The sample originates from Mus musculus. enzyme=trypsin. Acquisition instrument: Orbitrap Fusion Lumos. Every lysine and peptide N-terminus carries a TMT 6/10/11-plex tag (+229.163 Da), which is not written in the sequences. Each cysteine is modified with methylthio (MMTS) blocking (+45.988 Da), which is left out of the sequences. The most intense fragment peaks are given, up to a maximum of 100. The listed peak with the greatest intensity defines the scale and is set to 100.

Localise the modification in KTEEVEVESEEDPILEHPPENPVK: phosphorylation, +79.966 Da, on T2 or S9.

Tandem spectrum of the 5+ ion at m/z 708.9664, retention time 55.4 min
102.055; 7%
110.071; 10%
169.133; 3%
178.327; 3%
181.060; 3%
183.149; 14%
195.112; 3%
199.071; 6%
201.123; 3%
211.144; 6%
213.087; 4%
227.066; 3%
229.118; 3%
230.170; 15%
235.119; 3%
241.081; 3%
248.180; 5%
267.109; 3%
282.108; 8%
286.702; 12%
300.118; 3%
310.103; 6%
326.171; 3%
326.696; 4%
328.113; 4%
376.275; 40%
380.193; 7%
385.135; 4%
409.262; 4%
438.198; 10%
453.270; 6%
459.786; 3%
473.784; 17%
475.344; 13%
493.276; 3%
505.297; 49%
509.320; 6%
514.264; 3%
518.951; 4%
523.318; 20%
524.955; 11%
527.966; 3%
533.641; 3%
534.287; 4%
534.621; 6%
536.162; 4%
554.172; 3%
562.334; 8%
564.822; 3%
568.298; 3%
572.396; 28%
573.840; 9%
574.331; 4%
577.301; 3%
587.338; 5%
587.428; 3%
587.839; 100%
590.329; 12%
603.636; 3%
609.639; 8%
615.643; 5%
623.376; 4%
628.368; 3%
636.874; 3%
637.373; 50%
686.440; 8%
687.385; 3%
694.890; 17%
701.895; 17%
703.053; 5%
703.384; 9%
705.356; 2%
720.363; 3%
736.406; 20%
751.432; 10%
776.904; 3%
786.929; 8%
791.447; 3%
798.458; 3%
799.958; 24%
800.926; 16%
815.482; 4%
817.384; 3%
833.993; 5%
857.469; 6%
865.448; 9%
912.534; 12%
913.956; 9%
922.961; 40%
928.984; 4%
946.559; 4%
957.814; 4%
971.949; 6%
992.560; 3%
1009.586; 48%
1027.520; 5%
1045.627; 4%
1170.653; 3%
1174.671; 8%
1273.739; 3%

S9 fits b5²⁺ at 523.318, b6²⁺ at 587.839 and b7²⁺ at 637.373; the alternative, T2, fails to. S9 is the site: KTEEVEVES(+79.97)EEDPILEHPPENPVK.

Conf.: high, 99%
Matched peaks: 376.275 = y1; 475.344 = y2; 572.396 = y3; 286.702 = y3²⁺; 686.440 = y4; 815.482 = y5; 912.534 = y6; 1009.586 = y7; 505.297 = y7²⁺; 694.890 = y10²⁺; 751.432 = y11²⁺; 799.958 = y12²⁺; 533.641 = y12³⁺; 857.469 = y13²⁺; 587.428 = b1; 409.262 = b3²⁺; 946.559 = b4; 473.784 = b4²⁺; 1045.627 = b5; 523.318 = b5²⁺; 1174.671 = b6; 587.839 = b6²⁺; 1273.739 = b7; 637.373 = b7²⁺; 701.895 = b8²⁺; 971.949 = b12²⁺; 798.458 = y5-NH3; 992.560 = y7-NH3; 564.822 = y8-H2O²⁺; 791.447 = y12-NH3²⁺; 628.368 = b7-H2O²⁺; 736.406 = b9-H3PO4²⁺; 800.926 = b10-H3PO4²⁺; 865.448 = b11-H3PO4²⁺; 922.961 = b12-H3PO4²⁺; 705.356 = precursor-H2O⁵⁺; 183.149 = internal-PI-CO; 195.112 = internal-PP; 201.123 = internal-EV-CO; 211.144 = internal-PI; 213.087 = internal-DP; 229.118 = internal-EV; 235.119 = internal-HP; 267.109 = internal-EH; 326.171 = internal-DPI; 380.193 = internal-LEH; 438.198 = internal-PPEN; 453.270 = internal-PILE; 493.276 = internal-ILEH; 590.329 = internal-PILEH; 687.385 = internal-PILEHP; 102.055 = imm(E); 110.071 = imm(H); 230.170 = cleaved tag